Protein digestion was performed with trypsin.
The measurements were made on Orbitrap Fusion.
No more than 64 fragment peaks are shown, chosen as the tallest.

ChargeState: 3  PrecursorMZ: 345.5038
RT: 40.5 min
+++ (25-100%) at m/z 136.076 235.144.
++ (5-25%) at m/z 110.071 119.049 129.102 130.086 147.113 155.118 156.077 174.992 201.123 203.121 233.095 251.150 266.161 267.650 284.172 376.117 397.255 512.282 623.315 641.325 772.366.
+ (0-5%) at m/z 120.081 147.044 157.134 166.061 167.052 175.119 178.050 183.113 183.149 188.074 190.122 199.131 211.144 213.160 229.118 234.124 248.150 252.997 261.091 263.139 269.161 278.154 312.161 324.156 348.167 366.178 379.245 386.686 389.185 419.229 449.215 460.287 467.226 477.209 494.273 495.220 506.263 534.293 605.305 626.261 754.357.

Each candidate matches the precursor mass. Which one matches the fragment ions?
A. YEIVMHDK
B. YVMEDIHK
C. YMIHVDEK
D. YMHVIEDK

Answer B: YVMEDIHK.

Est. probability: 99%
Peak labels: 147.11 -> y1 | 284.17 -> y2 | 397.26 -> y3 | 199.13 -> y3 2+ | 512.28 -> y4 | 641.33 -> y5 | 772.37 -> y6 | 386.69 -> y6 2+ | 263.14 -> b2 | 129.10 -> y1-H2O | 130.09 -> y1-NH3 | 266.16 -> y2-H2O | 379.25 -> y3-H2O | 494.27 -> y4-H2O | 623.32 -> y5-H2O | 312.16 -> y5-H2O 2+ | 754.36 -> y6-H2O | 235.14 -> a2 | 201.12 -> internal DI-CO | 229.12 -> internal DI | 233.10 -> internal ME-CO | 251.15 -> internal IH | 261.09 -> internal ME | 366.18 -> internal DIH | 376.12 -> internal MED | 495.22 -> internal EDIH | 110.07 -> immonium H | 136.08 -> immonium Y